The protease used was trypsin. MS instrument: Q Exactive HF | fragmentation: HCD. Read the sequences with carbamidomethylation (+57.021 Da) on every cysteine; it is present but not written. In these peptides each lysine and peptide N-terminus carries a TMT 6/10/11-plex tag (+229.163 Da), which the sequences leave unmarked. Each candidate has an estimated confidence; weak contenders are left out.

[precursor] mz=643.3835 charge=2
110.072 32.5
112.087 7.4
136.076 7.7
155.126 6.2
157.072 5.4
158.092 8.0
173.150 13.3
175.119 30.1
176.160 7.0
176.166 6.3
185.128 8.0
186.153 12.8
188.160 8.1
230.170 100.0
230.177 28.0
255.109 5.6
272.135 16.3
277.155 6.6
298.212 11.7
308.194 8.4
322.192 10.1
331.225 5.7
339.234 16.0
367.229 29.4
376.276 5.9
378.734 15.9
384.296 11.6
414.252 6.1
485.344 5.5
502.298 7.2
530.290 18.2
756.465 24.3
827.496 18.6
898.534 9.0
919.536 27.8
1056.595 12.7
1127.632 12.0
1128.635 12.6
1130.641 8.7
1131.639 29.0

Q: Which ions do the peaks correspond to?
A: Imm-H = 110.072, Imm-R-17 = 112.087, Imm-Y = 136.076, y1-17 = 158.092, y1 = 175.119, int(LA) = 185.128, cleaved tag = 230.170, y2-17 = 272.135, int(YL) = 277.155, int(LLA) = 298.212, a1 = 339.234, b1 = 367.229, b4(2+) = 378.734, b5(2+) = 414.252, a2 = 502.298, b2 = 530.290, b4 = 756.465, b5 = 827.496, b6 = 898.534, y8 = 919.536

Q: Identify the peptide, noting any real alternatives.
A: HYLLAAVNR 99%